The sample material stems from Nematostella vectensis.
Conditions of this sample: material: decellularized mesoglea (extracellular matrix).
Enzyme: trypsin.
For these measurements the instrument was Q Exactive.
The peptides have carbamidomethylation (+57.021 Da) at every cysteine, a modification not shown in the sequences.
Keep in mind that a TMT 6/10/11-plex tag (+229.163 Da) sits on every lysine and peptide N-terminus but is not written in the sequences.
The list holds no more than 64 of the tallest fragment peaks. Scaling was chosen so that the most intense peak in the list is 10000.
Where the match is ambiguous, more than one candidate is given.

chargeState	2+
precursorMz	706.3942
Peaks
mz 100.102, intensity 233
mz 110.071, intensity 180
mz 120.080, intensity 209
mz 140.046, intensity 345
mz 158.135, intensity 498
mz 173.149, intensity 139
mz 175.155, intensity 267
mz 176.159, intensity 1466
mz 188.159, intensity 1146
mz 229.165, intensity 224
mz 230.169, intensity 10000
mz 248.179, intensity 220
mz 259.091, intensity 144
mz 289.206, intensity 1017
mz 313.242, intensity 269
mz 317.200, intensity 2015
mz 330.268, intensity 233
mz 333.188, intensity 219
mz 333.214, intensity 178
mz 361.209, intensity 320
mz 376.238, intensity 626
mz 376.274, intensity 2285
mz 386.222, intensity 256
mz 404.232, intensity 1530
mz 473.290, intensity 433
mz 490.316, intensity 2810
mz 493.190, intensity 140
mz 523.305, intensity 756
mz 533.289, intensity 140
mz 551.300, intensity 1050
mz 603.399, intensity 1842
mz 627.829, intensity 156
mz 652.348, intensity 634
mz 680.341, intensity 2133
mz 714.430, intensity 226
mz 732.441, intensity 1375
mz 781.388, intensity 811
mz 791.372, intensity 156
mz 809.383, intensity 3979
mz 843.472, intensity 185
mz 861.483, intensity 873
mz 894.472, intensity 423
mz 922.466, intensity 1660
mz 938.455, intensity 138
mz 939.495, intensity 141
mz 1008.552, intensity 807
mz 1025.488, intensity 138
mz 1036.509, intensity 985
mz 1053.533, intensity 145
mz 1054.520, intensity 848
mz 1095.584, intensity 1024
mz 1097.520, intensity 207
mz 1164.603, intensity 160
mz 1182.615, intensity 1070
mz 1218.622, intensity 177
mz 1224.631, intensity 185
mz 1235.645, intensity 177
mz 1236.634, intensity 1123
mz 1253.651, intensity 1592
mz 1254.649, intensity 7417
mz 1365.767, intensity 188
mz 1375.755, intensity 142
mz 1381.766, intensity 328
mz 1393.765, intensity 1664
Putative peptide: SSFEEINK - 0.99
Modifications: only the fixed ones | Mass error: -1.6 ppm | Explained intensity: 65% | Bonds covered: 7 of 7 | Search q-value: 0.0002 | Measured neutral mass: 1410.774 Da
What each peak is: 120.080 imm. F, 230.169 cleaved tag, 259.091 internal EE, 289.206 a1, 317.200 b1, 376.238 a2, 376.274 y1, 386.222 b2-H2O, 404.232 b2, 473.290 y2-NH3, 490.316 y2, 493.190 internal SFEE, 523.305 a3, 533.289 b3-H2O, 551.300 b3, 603.399 y3, 652.348 a4, 680.341 b4, 714.430 y4-H2O, 732.441 y4, 781.388 a5, 791.372 b5-H2O, 809.383 b5, 843.472 y5-H2O, 861.483 y5, 894.472 a6, 922.466 b6, 1008.552 y6, 1036.509 b7, 1095.584 y7